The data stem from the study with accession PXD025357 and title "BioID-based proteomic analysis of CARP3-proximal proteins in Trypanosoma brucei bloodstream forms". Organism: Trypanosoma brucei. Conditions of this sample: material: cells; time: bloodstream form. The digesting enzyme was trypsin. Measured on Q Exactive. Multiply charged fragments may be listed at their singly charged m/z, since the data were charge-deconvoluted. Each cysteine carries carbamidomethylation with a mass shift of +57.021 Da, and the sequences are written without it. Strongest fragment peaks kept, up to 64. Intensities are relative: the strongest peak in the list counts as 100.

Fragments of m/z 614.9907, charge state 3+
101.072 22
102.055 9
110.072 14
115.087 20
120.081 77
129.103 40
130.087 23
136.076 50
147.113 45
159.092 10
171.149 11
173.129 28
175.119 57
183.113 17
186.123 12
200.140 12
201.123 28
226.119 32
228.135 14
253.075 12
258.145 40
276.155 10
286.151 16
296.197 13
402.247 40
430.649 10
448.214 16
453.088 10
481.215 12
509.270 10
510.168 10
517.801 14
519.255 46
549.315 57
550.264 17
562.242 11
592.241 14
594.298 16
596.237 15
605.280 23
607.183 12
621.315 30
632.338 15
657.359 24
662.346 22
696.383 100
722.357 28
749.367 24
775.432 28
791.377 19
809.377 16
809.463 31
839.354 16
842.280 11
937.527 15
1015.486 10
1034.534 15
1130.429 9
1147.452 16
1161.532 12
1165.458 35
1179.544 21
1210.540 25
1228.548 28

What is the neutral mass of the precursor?
By the relation M = (m/z − 1.00728) × 3, M is 1841.950 Da.

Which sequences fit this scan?
SQGHALQSPQLFFGLGR
Confidence in the match: 0.99

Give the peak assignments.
{"696.38": "y6", "120.08": "imm F", "549.32": "y5", "175.12": "y1", "402.25": "y4", "809.46": "y7", "722.36": "b7", "101.07": "imm Q", "791.38": "b8-H2O", "594.30": "b6", "937.53": "y8", "110.07": "imm H", "228.14": "int(GLG)", "481.22": "b5"}

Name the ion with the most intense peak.
The peak at m/z 696.383 comes from y6, that is, the last 6 residues (FFGLGR), charge 1+.

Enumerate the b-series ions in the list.
b5, b6 and b7.

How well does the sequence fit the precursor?
The theoretical value, m/z 614.9918, yields a relative error of -1.8 ppm.